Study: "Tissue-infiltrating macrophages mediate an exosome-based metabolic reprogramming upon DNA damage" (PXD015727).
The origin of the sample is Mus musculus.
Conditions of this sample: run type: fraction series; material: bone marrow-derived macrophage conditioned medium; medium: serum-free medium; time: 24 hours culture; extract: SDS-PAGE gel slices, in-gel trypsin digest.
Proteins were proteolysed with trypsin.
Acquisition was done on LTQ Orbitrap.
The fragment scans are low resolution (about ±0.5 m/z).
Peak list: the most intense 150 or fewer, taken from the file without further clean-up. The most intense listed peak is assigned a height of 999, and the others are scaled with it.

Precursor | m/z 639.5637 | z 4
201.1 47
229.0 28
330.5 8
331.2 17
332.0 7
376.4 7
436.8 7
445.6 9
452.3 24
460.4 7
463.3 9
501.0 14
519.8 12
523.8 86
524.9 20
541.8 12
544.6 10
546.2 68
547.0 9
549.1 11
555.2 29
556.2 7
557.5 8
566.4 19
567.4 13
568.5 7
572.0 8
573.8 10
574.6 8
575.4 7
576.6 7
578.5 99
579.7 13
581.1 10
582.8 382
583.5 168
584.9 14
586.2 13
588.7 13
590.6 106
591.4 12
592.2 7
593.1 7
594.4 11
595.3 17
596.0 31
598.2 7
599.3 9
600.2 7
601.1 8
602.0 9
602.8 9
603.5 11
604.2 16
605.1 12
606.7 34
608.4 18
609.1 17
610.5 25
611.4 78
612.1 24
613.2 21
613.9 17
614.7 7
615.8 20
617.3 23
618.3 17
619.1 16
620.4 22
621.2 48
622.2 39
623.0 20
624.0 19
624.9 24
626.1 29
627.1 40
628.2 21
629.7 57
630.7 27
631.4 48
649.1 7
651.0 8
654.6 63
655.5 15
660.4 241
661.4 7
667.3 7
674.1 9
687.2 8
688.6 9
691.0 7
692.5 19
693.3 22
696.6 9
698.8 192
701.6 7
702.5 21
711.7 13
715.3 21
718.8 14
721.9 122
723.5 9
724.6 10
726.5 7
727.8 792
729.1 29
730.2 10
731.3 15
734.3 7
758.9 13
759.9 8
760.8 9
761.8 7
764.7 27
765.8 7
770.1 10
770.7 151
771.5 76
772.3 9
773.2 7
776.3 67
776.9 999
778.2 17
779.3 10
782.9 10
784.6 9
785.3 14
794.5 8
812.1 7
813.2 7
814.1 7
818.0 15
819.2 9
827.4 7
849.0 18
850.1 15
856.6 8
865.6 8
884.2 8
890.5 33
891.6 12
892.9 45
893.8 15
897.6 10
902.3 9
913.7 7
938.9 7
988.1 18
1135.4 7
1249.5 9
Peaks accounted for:
  452.3 y3 +NYR
  590.6 y10++
  523.8 y13+++ +FLK
  660.4 y17+++
  698.8 y18+++ +D
  727.8 y19+++ +S
  229.0 b2 +DL
  578.5 b5 +FSD
  624.9 b11++
  617.3 b6-H2O
  615.8 b11-H2O++
  715.3 b13-H2O++
  201.1 a2
  770.7 y20-H2O+++ or y20-NH3+++
Call: DLFSDGHSEFLKAASNLRDNYR
Confidence: 99%
Mods: none
Chemical formula: C111H167N33O37
Calculated mass: 2554.2201 Da
Mass error: +2.2 ppm
Matched intensity: 33%
Bond coverage: 8 of 21
Protein match: Protein disulfide-isomerase A3 (Pdia3, P27773)
Organism: Mus musculus
Stretches of unproven order: D1-L2, G6-E9, F10-L11, A13-D19, N20-R22